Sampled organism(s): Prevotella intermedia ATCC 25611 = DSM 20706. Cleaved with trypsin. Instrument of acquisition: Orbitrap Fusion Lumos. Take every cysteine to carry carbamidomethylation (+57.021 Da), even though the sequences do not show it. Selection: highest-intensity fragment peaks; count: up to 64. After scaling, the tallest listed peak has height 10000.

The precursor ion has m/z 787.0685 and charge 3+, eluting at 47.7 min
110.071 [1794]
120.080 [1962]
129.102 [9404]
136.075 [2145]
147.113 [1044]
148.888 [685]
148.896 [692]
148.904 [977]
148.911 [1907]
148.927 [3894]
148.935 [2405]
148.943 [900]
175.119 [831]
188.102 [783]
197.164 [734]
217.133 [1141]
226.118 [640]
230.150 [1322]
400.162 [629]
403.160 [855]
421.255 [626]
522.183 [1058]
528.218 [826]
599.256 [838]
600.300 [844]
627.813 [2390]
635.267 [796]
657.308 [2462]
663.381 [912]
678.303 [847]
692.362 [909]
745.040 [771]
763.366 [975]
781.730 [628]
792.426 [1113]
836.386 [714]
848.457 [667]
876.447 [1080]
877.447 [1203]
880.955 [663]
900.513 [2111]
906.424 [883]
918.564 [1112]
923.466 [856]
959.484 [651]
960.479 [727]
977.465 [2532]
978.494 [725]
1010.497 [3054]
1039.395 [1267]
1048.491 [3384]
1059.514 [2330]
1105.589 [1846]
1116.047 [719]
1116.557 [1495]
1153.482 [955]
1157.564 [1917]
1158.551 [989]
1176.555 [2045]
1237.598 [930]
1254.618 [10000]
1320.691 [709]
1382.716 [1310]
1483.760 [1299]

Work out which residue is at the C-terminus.
R (arginine).

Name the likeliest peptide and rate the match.
#1 KIGADDYITKPFSMEELVFR: secure

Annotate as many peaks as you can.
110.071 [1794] none
120.080 [1962] imm(F)
129.102 [9404] none
136.075 [2145] imm(Y)
147.113 [1044] none
148.888 [685] none
148.896 [692] none
148.904 [977] none
148.911 [1907] none
148.927 [3894] none
148.935 [2405] none
148.943 [900] none
175.119 [831] y1
188.102 [783] none
197.164 [734] none
217.133 [1141] none
226.118 [640] none
230.150 [1322] none
400.162 [629] none
403.160 [855] none
421.255 [626] y3
522.183 [1058] none
528.218 [826] none
599.256 [838] none
600.300 [844] b6
627.813 [2390] y10 2+
635.267 [796] none
657.308 [2462] none
663.381 [912] y5
678.303 [847] none
692.362 [909] none
745.040 [771] none
763.366 [975] b7
781.730 [628] none
792.426 [1113] y6
836.386 [714] none
848.457 [667] a8
876.447 [1080] b8
877.447 [1203] b8 M+1
880.955 [663] none
900.513 [2111] none
906.424 [883] none
918.564 [1112] none
923.466 [856] y7
959.484 [651] b9-H2O
960.479 [727] none
977.465 [2532] none
978.494 [725] none
1010.497 [3054] y8
1039.395 [1267] none
1048.491 [3384] none
1059.514 [2330] y18 2+
1105.589 [1846] b10
1116.047 [719] y19 2+
1116.557 [1495] y19 2+ M+1
1153.482 [955] none
1157.564 [1917] y9
1158.551 [989] none
1176.555 [2045] none
1237.598 [930] y10-NH3
1254.618 [10000] y10
1320.691 [709] none
1382.716 [1310] y11
1483.760 [1299] y12

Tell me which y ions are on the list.
y1, y3, y5, y6, y7, y8, y9, y10, y11, y12, y18 and y19.

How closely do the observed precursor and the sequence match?
Taking 787.0716 as the calculated m/z, the error equals -3.9 ppm.

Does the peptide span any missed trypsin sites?
The sequence shows 1: after K1.